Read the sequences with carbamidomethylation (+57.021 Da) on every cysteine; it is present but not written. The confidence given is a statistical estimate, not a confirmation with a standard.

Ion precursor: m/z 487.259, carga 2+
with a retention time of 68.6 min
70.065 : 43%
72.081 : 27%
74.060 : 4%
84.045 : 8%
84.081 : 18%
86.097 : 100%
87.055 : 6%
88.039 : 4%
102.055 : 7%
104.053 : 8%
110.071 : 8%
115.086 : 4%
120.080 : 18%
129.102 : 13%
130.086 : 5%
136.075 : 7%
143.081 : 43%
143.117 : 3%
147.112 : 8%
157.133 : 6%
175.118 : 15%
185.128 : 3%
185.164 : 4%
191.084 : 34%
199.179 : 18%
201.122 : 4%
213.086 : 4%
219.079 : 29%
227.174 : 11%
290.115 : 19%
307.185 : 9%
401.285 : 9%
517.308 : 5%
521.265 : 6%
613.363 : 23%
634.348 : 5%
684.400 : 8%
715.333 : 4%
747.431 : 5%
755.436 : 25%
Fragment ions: 86.097 -> Imm-L/I; 70.065 -> Imm-P; 143.081 -> internal-AA; 191.084 -> a2; 219.079 -> b2; 755.436 -> y7; 613.363 -> y5; 290.115 -> b3; 199.179 -> internal-LL-CO; 175.118 -> y1; 227.174 -> internal-LL; 307.185 -> y5^2; 401.285 -> y3; 684.400 -> y6; 104.053 -> Imm-M; 213.086 -> internal-PD; 88.039 -> Imm-D; 115.086 -> internal-AA-CO
Ranking:
1. SMAAPDLLR [99%]
Mods: none; Molecular formula: C41H72N12O13S; Calculated monoisotopic mass: 972.5063 Da; Share of listed intensity explained: 70%; Observed mass: 972.503 Da; Stretches of unproven order: S1-M2, P5-D6

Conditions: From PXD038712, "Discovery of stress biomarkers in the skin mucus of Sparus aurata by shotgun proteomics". Sampled organism(s): Sparus aurata. Conditions of this sample: material: skin mucus; treatment: hypoxia. Digestion was done with trypsin. Mass spectrometer used: Q Exactive.